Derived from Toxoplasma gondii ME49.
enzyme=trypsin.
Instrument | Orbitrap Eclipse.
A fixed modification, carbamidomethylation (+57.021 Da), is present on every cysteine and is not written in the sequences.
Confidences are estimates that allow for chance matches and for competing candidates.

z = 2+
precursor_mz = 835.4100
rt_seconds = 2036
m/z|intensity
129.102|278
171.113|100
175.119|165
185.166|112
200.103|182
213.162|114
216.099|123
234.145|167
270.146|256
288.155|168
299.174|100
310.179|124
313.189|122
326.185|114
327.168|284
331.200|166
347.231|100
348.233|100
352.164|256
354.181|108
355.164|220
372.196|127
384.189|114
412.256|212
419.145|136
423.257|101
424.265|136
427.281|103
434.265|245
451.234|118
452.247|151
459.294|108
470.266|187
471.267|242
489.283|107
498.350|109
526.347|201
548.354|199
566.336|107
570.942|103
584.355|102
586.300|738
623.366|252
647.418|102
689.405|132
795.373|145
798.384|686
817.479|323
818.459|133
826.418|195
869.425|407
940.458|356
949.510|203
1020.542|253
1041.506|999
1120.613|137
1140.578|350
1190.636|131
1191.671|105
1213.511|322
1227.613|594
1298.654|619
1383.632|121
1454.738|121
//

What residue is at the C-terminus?
Residue: arginine (R).

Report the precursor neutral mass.
With 1.00728 as the proton mass, (m/z − 1.00728) × 2 = 1668.805 Da.

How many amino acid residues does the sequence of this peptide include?
The peptide has 18 residues.

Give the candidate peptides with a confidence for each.
QSGVASVTAAPDGGAPER
Confidence: very strong

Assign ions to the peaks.
int(VA) 171.113
y1+ 175.119
b2+ 216.099
b4-H2O+ 354.181
b4-NH3+ 355.164
b4+ 372.196
y3-NH3+ 384.189
y6+ 586.300
y8+ 798.384
precursor-H2O++ 826.418
y9+ 869.425
y10+ 940.458
y11+ 1041.506
y12+ 1140.578
y13+ 1227.613
y14+ 1298.654
y16+ 1454.738

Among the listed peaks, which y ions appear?
y1, y6, y8, y9, y10, y11, y12, y13, y14 and y16.

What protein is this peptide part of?
Heavy metal translocating P-type ATPase subfamily protein (TGME49_201150, S8F6K7), residues 406 to 423.